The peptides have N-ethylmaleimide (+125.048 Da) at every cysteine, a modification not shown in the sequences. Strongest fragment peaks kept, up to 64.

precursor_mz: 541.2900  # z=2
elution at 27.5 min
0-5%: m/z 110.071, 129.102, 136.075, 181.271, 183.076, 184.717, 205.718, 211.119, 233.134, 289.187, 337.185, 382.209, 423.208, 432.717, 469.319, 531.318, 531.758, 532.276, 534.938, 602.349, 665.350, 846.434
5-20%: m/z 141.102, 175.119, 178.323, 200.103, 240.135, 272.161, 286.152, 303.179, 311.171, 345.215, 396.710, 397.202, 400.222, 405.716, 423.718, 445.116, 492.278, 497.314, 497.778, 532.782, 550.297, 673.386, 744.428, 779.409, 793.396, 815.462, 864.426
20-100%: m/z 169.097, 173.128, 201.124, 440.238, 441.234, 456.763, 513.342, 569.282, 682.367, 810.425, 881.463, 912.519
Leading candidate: SLAQLEHQR
Assignment confidence: 99%
Not ruled out: none found
Calculated monoisotopic mass: 1080.5676 Da | Bonds covered: 8 of 8 | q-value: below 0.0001 | Observed mass: 1080.565 Da | Specificity: one end was not made by the enzyme
Assignments: y1 = 175.119, y2 = 303.179, y3 = 440.238, y4 = 569.282, y5 = 682.367, y6 = 810.425, y6^2+ = 405.716, y7 = 881.463, y7^2+ = 441.234, y8^2+ = 497.778, b2 = 201.124, b3 = 272.161, b4 = 400.222, b7 = 779.409, y2-NH3 = 286.152, y3-NH3 = 423.208, y6-NH3 = 793.396, y6-H2O^2+ = 396.710, y6-NH3^2+ = 397.202, y7-NH3^2+ = 432.717, b4-H2O = 382.209, a2 = 173.128, p-NH3^2+ = 532.782, internal-AQ = 200.103, imm(H) = 110.071

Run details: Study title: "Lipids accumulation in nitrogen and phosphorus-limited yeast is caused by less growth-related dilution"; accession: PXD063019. The study's record names Yarrowia lipolytica and Rhodotorula toruloides. Sample conditions: strain: IFO0880; material: cells; method: label-free data-dependent acquisition, Orbitrap Fusion Lumos. Digestion enzyme: trypsin. Fragmentation technique: HCD.